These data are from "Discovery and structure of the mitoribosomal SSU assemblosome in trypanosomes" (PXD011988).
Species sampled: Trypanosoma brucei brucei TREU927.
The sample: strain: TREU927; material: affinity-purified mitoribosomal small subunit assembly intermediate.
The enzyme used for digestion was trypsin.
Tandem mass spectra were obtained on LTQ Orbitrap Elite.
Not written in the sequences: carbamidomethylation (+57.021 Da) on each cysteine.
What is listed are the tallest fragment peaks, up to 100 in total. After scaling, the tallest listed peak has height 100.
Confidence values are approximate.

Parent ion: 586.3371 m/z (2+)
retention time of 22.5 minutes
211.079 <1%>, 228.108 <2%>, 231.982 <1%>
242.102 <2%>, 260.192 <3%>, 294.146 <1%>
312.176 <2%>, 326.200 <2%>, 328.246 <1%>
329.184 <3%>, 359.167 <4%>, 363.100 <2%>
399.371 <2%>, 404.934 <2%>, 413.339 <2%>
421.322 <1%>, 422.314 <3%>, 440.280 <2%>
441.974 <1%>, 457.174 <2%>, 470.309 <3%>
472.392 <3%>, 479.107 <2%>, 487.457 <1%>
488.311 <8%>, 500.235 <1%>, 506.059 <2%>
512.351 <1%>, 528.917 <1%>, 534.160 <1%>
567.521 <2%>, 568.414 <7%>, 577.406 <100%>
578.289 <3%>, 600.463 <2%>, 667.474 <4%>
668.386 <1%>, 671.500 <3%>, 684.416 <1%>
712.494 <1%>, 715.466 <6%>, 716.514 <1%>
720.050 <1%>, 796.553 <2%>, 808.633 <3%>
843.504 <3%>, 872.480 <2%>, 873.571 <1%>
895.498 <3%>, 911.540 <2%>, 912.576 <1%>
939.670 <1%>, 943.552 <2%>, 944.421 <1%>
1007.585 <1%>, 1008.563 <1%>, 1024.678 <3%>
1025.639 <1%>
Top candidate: QSIQQVEVLK 90%
Modified residues: none; Error: -1.0 ppm; Share of listed intensity explained: 10%; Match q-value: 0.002; Source protein: CCHC-type domain-containing protein (28H13.350, Q586W3); Protein positions: 180-189; Protein's organism: Trypanosoma brucei; Observed mass: 1170.660 Da; Residues the ladder does not order: Q1-I3, Q4-V6, E7-V8, L9-K10
Labelled peaks:
ion	m/z
y2	260.19
b3	329.18
y4-H2O	470.31
y4	488.31
y7	843.50
b9-H2O	1007.59
b9-NH3	1008.56
y9-H2O	1025.64